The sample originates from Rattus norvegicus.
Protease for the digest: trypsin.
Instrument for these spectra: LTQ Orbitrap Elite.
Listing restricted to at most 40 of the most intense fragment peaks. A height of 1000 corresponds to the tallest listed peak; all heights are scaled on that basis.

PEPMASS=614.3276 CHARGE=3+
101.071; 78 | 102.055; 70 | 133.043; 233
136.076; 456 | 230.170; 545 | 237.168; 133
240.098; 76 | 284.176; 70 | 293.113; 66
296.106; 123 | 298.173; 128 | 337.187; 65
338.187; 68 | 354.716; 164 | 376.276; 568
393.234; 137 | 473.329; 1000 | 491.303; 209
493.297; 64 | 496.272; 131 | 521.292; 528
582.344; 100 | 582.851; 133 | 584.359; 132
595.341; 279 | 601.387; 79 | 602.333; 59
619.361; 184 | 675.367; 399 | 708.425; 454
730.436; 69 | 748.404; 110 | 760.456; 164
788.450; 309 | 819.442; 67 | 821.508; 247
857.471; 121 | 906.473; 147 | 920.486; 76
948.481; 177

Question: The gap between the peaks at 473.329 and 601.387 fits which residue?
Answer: gap=128.058; residue=glutamine (Q); residue mass=128.059

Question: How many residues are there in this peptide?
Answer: 11 amino acid residues.

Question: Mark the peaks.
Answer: 376.28 is y1 +K[TMT6plex], 473.33 is y2 +P, 237.17 is y2^2+, 601.39 is y3 +Q, 730.44 is y4 +E, 393.23 is b1 +[TMT6plex]-Y, 521.29 is b2 +Q, 675.37 is b4 +PG, 788.45 is b5 +L, 948.48 is b6 +C[Carbamidomethyl], 584.36 is y3-17, 493.30 is a2, 760.46 is a5, 920.49 is a6, 293.11 is int(YE), 101.07 is imm. Q, 102.06 is imm. E, 133.04 is imm. C(cam), 136.08 is imm. Y, 230.17 is tag ion

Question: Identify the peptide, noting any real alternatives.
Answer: [TMT6plex]-YQPGLC[Carbamidomethyl]YEQPK[TMT6plex], very strong, 99%

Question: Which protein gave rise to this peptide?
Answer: Cationic amino acid transporter 2 (Slc7a2, B5D5N9), residues 433 to 443; the same sequence is also encoded elsewhere (other genes: 2).

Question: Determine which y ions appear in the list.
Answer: y1, y2, y3 and y4.

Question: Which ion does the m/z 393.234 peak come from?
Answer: For m/z 393.234, the assignment is b1: the first residue (Y), charge 1+.

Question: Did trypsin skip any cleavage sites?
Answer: No missed cleavages.